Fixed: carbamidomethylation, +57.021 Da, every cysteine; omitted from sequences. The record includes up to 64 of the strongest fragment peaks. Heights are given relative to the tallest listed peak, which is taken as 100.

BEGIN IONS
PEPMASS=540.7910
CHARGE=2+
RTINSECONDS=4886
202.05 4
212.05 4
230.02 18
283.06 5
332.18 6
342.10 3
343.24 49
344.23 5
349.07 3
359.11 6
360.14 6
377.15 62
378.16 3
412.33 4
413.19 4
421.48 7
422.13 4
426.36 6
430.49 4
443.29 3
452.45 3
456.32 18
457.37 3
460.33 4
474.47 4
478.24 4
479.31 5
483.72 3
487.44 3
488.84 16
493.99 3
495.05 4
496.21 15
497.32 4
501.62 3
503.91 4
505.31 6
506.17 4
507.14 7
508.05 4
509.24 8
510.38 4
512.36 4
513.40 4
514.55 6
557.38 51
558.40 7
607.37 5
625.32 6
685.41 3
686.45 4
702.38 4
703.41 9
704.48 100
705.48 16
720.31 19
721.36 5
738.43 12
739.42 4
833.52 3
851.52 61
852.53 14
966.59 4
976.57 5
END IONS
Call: NDFFTIPVK, 99%
Molecular formula: C52H77N11O14
Precursor error: +2.1 ppm
Protein: Lactate dehydrogenase (FEF30_02945, A0ABD4SW89)
Position in protein: 254-262
Measured neutral mass: 1079.567 Da
Residues the ladder does not order: P7-K9
Marked peaks: [(343.24, "y3"), (456.32, "y4"), (557.38, "y5"), (704.48, "y6"), (851.52, "y7"), (966.59, "y8"), (230.02, "b2"), (377.15, "b3"), (625.32, "b5"), (738.43, "b6"), (686.45, "y6-H2O"), (833.52, "y7-H2O"), (212.05, "b2-H2O"), (359.11, "b3-H2O"), (507.14, "b4-NH3"), (720.31, "b6-H2O"), (202.05, "a2"), (349.07, "a3"), (496.21, "a4"), (378.16, "b3 isotope"), (457.37, "y4 isotope"), (558.40, "y5 isotope"), (705.48, "y6 isotope"), (739.42, "b6 isotope"), (852.53, "y7 isotope")]

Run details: The study's record names Mesomycoplasma hyopneumoniae 232 and Mycoplasma feriruminatoris. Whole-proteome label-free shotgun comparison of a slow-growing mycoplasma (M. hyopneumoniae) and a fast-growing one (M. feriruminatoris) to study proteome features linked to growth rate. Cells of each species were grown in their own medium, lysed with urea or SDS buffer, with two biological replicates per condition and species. The proteins had been digested by trypsin. The fragmentation method was CID, and the measurements were made on LTQ Orbitrap Velos. Expect fragment mass errors of up to 0.5 m/z.